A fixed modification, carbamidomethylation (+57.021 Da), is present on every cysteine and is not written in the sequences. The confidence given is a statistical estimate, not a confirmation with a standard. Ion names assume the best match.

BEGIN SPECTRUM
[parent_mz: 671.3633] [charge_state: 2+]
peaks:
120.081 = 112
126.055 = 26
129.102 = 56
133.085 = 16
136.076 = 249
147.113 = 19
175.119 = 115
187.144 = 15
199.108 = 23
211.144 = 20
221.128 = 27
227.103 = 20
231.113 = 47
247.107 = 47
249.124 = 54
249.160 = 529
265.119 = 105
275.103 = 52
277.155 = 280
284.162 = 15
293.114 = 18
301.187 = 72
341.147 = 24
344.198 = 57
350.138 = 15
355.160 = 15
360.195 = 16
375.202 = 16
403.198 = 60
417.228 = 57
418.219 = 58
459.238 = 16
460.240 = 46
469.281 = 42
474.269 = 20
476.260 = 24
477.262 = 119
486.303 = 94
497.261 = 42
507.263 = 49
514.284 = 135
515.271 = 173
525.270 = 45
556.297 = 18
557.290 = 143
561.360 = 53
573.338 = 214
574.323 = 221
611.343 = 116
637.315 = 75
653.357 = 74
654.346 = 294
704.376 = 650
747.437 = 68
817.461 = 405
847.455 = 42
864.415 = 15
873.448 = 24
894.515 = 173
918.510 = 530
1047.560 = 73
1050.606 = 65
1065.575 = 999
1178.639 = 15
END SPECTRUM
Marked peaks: y1 = 175.12, y4 = 486.30, y5 = 573.34, y6 = 704.38, y7 = 817.46, y8 = 918.51, y9 = 1065.58, b2 = 277.16, b4 = 525.27, y4-NH3 = 469.28, y9-H2O = 1047.56, b4-H2O = 507.26, a2 = 249.16, int. PL = 211.14, int. FT-CO = 221.13, int. FT-H2O = 231.11, int. FT = 249.12, immonium F = 120.08, immonium Y = 136.08
Interpretation: YIFTLMSPLTR (confidence 99%)
Bonds covered: 7 of 10; Measured neutral mass: 1340.712 Da; Residues whose order the peaks leave open: Y1-I2, P8-T10

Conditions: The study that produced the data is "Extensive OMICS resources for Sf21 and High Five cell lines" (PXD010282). Species in the dataset: Spodoptera frugiperda and Trichoplusia ni. Sample details: strain: High Five; material: cells; extract: tryptic peptides, high pH reversed-phase prefractionated; method: MaxQuant Andromeda peak list, HCD FTMS. The sample was digested using trypsin. The peak lists were processed by MaxQuant, which moves fragments of known charge to their 1+ m/z.